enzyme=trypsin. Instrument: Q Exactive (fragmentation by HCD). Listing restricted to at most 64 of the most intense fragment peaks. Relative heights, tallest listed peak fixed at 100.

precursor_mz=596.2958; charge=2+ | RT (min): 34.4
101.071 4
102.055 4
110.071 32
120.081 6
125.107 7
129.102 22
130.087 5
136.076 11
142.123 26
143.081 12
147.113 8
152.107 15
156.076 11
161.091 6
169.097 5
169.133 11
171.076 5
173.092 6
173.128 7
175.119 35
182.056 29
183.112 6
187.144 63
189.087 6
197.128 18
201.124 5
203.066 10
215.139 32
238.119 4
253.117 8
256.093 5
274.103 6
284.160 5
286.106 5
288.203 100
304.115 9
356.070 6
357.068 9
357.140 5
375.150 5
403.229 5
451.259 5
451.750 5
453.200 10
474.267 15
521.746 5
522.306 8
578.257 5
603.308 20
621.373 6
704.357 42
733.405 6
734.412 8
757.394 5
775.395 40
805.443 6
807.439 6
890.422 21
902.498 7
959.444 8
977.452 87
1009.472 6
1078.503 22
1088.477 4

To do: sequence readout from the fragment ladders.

The uncharged mass of the precursor at m/z 596.2958 (2+) is 1190.577 Da.

y ladder, starting at 19.018 for water plus a proton, read from the C-terminus:
y1 175.119: +156.101 = R
y2 288.203: +113.084 = L/I
y3 403.229: +115.026 = D
y4 474.267: +71.038 = A
y5 603.308: +129.041 = E
y6 704.357: +101.049 = T
y7 775.395: +71.038 = A
y8 890.422: +115.027 = D
y9 977.452: +87.030 = S
y10 1078.503: +101.051 = T
MH+ - last y ion: 113.08 = L/I

Matched to LTSDATEADLR, 1190.578 Da calc. Telling L from I takes more than these masses.

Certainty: 0.99
Explained peaks: y2 288.20 | y9 977.45 | a2 187.14 | y6 704.36 | y7 775.40 | y1 175.12 | b2 215.14 | y10 1078.50 | y8 890.42 | y5 603.31 | b2-H2O 197.13 | y4 474.27 | int SD 203.07 | int TSD 304.12 | y9-H2O 959.44 | int TS-CO 161.09 | int TS 189.09 | int AT 173.09 | int SDA 274.10 | b3-H2O 284.16 | int TSD-H2O 286.11 | y3 403.23 | int TS-H2O 171.08 | int TSDA 375.15 | int SDA-H2O 256.09 | imm(E) 102.06